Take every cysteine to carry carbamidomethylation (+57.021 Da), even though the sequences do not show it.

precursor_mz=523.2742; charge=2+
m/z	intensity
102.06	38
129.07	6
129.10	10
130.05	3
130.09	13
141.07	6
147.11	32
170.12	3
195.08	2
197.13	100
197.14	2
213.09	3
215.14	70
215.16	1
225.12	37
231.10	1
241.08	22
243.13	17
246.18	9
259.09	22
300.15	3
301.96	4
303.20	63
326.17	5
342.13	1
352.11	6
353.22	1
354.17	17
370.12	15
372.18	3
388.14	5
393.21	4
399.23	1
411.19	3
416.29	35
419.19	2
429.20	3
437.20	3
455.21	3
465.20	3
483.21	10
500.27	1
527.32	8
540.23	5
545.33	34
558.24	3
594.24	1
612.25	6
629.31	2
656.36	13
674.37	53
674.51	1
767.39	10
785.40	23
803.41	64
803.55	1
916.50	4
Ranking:
1. ELEEELGVK (prob. 99%)
Modified residues: none
Elemental formula: C45H76N10O18
Precursor error: -0.1 ppm
Backbone bonds with an ion: 8 of 8
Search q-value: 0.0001
Observed mass: 1044.534 Da
Order not fixed by the main ion series: none
Fragment matches:
102.06	38	a_1
129.07	6	?
129.10	10	y_1-H2O
130.05	3	?
130.09	13	y_1-NH3
141.07	6	?
147.11	32	y_1
170.12	3	?
195.08	2	?
197.13	100	?
197.14	2	?
213.09	3	?
215.14	70	a_2
215.16	1	?
225.12	37	b_2-H2O
231.10	1	internal EE-CO
241.08	22	internal EE-H2O
243.13	17	b_2
246.18	9	y_2
259.09	22	internal EE
300.15	3	internal ELG
301.96	4	?
303.20	63	y_3
326.17	5	?
342.13	1	?
352.11	6	?
353.22	1	?
354.17	17	b_3-H2O
370.12	15	internal EEE-H2O
372.18	3	b_3
388.14	5	internal EEE
393.21	4	y_7-H2O 2+
399.23	1	internal ELGV
411.19	3	?
416.29	35	y_4
419.19	2	?
429.20	3	internal EELG
437.20	3	?
455.21	3	?
465.20	3	?
483.21	10	b_4-H2O
500.27	1	?
527.32	8	y_5-H2O
540.23	5	?
545.33	34	y_5
558.24	3	?
594.24	1	?
612.25	6	b_5-H2O
629.31	2	?
656.36	13	y_6-H2O
674.37	53	y_6
674.51	1	?
767.39	10	?
785.40	23	y_7-H2O
803.41	64	y_7
803.55	1	?
916.50	4	y_8

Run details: Sample origin: Arabidopsis thaliana. Recorded for this sample: strain: Columbia-0; genotype: wild type. The protease used was trypsin. MS/MS on Q Exactive HF, fragmentation by HCD.